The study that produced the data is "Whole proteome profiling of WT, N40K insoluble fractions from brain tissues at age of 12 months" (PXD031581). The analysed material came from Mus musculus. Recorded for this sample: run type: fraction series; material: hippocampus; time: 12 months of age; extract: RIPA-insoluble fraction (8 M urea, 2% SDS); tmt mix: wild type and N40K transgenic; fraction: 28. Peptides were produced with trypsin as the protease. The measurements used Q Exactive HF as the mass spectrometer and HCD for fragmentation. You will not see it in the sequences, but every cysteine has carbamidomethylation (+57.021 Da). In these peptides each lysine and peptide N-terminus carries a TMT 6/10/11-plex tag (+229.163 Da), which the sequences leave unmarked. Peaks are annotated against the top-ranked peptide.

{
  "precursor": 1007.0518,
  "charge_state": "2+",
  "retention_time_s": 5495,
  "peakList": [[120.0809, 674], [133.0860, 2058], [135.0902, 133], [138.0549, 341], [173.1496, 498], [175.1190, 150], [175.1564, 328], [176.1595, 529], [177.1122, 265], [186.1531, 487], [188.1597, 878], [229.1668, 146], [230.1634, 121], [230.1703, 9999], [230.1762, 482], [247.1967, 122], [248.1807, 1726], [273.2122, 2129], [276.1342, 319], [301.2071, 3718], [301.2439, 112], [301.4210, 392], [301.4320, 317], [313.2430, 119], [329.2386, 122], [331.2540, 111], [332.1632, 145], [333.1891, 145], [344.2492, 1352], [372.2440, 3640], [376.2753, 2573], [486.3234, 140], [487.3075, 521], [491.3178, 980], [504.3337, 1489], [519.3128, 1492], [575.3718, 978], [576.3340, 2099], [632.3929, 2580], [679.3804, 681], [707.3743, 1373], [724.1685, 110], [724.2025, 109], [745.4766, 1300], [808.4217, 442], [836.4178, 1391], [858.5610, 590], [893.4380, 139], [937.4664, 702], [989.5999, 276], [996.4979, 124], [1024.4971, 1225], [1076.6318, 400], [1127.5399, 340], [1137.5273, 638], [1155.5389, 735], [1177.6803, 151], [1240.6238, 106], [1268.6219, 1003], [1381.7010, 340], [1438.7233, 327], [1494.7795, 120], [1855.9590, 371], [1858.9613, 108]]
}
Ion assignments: 376.2753 y1, 504.3337 y2, 575.3718 y3, 632.3929 y4, 745.4766 y5, 858.5610 y6, 989.5999 y7, 1076.6318 y8, 1177.6803 y9, 1494.7795 y12, 301.2071 b1, 372.2440 b2, 519.3128 b3, 576.3340 b4, 707.3743 b5, 836.4178 b6, 937.4664 b7, 1024.4971 b8, 1155.5389 b9, 1268.6219 b10, 1381.7010 b11, 1438.7233 b12, 486.3234 y2-18, 487.3075 y2-17, 1137.5273 b9-18, 273.2122 a1, 344.2492 a2, 491.3178 a3, 679.3804 a5, 808.4217 a6, 996.4979 a8, 1127.5399 a9, 1240.6238 a10, 276.1342 int AFG, 332.1632 int SML, 120.0809 imm(F), 230.1703 intact tag
Call: AAFGMETSMLLGAQK
Chance of being right: 99%
Other contenders: -
Error: +2.5 ppm
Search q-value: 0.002
Source protein: Cholesterol 24-hydroxylase (Cyp46a1, Q9WVK8)
Residues: 195-209
Observed mass: 2012.089 Da